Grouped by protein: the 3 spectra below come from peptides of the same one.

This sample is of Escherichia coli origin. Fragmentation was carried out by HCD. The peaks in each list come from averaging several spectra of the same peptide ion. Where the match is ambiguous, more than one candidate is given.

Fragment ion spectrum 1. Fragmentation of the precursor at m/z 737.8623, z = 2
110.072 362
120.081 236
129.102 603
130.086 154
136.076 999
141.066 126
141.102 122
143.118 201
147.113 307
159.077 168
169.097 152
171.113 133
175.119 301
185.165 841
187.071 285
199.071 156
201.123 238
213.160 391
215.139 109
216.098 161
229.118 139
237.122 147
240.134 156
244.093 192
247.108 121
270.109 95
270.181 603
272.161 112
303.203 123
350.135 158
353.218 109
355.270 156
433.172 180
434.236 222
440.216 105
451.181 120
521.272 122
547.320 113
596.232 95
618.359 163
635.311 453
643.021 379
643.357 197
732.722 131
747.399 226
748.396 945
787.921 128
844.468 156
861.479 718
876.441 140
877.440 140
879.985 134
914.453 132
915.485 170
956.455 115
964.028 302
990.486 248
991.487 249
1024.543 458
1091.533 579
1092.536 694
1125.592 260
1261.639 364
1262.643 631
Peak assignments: 136.076 (imm. Y); 159.077 (a(2)+); 175.119 (y(1)+); 187.071 (b(2)+); 350.135 (b(3)+); 433.172 (b(4)-H2O+); 451.181 (b(4)+); 521.272 (y(5)+); 596.232 (b(5)-H2O+); 635.311 (y(6)+); 748.396 (y(7)+); 861.479 (y(8)+); 1024.543 (y(9)+); 1125.592 (y(10)+)
Suggested sequence: GEYTYIINTTSGR, 0.99

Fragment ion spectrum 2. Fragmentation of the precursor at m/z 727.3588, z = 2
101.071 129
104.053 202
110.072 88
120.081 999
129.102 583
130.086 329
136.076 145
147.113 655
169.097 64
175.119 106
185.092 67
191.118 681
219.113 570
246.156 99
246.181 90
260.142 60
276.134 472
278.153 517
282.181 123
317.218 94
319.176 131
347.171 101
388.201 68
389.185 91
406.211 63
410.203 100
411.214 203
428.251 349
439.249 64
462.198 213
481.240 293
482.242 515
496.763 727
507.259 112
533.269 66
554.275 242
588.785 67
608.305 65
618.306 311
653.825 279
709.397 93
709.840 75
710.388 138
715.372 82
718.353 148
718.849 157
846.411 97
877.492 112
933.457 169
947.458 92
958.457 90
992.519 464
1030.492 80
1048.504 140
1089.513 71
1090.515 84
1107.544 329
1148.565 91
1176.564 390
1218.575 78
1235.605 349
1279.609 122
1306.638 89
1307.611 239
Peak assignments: 101.071 (imm. Q); 104.053 (imm. M); 120.081 (imm. F); 129.102 (y(1)-H2O+); 130.086 (y(1)-NH3+); 147.113 (y(1)+); 191.118 (a(2)+); 219.113 (b(2)+); 260.142 (y(2)-H2O+); 276.134 (b(3)+); 278.153 (y(2)+); 319.176 (a(4)+); 347.171 (b(4)+); 388.201 (y(3)-H2O+); 389.185 (y(3)-NH3+); 406.211 (y(3)+); 439.249 (y(7)++); 462.198 (b(5)+); 496.763 (y(8)++); 507.259 (y(4)+); 554.275 (y(9)++); 588.785 (b(11)++); 608.305 (y(5)+); 618.306 (y(11)++); 653.825 (y(12)++); 718.353 (prec-H2O++); 718.849 (prec-NH3++); 846.411 (b(8)+); 877.492 (y(7)+); 947.458 (b(9)+); 992.519 (y(8)+); 1030.492 (b(10)-H2O+); 1048.504 (b(10)+); 1090.515 (y(9)-NH3+); 1107.544 (y(9)+); 1148.565 (a(11)+); 1176.564 (b(11)+); 1218.575 (y(11)-NH3+); 1235.605 (y(11)+); 1279.609 (a(12)+); 1306.638 (y(12)+); 1307.611 (b(12)+)
Suggested sequence: FAGAN(deam)DRLTTQMK, 0.99

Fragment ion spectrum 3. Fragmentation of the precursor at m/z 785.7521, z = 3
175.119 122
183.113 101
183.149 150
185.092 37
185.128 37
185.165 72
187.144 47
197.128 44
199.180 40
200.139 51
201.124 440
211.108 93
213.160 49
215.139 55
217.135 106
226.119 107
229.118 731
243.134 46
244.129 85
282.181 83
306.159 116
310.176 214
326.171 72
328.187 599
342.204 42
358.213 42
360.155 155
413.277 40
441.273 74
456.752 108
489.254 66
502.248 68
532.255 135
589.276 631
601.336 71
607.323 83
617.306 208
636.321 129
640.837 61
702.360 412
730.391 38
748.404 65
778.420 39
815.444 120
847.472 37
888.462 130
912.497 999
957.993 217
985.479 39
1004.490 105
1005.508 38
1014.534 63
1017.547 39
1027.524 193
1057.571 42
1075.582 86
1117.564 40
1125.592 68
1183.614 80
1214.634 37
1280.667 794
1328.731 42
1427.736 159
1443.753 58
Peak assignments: 175.119 (y(1)+); 185.165 (internal VL-CO); 201.124 (a(2)+); 211.108 (b(2)-H2O+); 213.160 (internal VL); 229.118 (b(2)+); 244.129 (internal N(deam)K); 306.159 (y(2)+); 310.176 (b(3)-H2O+); 326.171 (internal DPL); 328.187 (b(3)+); 358.213 (internal LPF); 360.155 (internal PFN(deam)); 413.277 (a(4)+); 441.273 (b(4)+); 456.752 (y(8)++); 532.255 (y(4)+); 589.276 (y(5)+); 640.837 (y(12)++); 702.360 (y(6)+); 778.420 (y(14)++); 815.444 (y(7)+); 912.497 (y(8)+); 957.993 (y(17)++); 1014.534 (y(18)++); 1027.524 (y(9)+); 1057.571 (b(9)-H2O+); 1075.582 (b(9)+); 1183.614 (y(11)+); 1280.667 (y(12)+); 1328.731 (b(12)+); 1427.736 (y(13)+); 1443.753 (b(13)+)
Suggested sequence: EVVLPFN(deam)KFPGVDPLLGPEMR, 0.99

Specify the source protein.
Carbamoyl phosphate synthase large chain (carB, P00968).

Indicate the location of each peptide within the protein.
FAGANDRLTTQMK (367-379), EVVLPFNKFPGVDPLLGPEMR (892-912), GEYTYIINTTSGR (1008-1020).

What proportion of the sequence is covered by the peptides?
Sequence coverage is 4% (47 of 1073 residues).